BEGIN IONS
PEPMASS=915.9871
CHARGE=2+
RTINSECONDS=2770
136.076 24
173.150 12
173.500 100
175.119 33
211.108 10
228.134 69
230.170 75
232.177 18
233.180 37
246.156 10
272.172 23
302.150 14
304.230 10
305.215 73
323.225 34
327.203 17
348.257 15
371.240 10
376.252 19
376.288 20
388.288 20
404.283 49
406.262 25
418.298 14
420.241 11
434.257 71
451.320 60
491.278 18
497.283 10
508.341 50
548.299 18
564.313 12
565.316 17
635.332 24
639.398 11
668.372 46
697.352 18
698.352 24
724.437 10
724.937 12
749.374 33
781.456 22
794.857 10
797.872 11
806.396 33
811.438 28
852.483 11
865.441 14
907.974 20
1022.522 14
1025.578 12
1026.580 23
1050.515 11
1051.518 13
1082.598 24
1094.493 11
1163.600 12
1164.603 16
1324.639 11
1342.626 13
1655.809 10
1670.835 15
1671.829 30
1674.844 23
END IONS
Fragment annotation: 451.320 [y1 +K[+304.2071]], 508.341 [y2 +G], 668.372 [y3 +C[+57.0215]], 781.456 [y4 +L], 1025.578 [y6 +PF], 1082.598 [y7 +G], 434.257 [b1 +[+304.2071]-E], 491.278 [b2 +G], 548.299 [b3 +G], 635.332 [b4 +S], 749.374 [b5 +N], 806.396 [b6 +G], 1050.515 [b8 +PF], 1163.600 [b9 +L], 406.262 [a1], 1022.522 [a8], 302.150 [internal-GPF], 305.215 [whole tag], 1051.518 [b8 iso1], 1164.603 [b9 iso1]
Proposed sequence: [+304.2071]-EGGSNGPFLC[+57.0215]GK[+304.2071], 99%
Mods: a TMTpro tag on the N-terminus, carbamidomethylation on C10 and a TMTpro tag on K12; Formula: C67[13C]14H129N17[15N]4O24S; Precursor error: +0.3 ppm; Matched intensity: 38%; Protein match: N-acetylgalactosamine-6-sulfatase (Galns, Q32KJ6); Location: 301-312; Precursor neutral mass: 1829.960 Da; Order not fixed by the main ion series: P7-F8

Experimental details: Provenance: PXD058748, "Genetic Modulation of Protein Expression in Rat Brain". Sample species: Rattus norvegicus. Conditions of this sample: material: whole brain. Protein digestion was performed with trypsin. Run on Orbitrap Fusion, fragmented with HCD.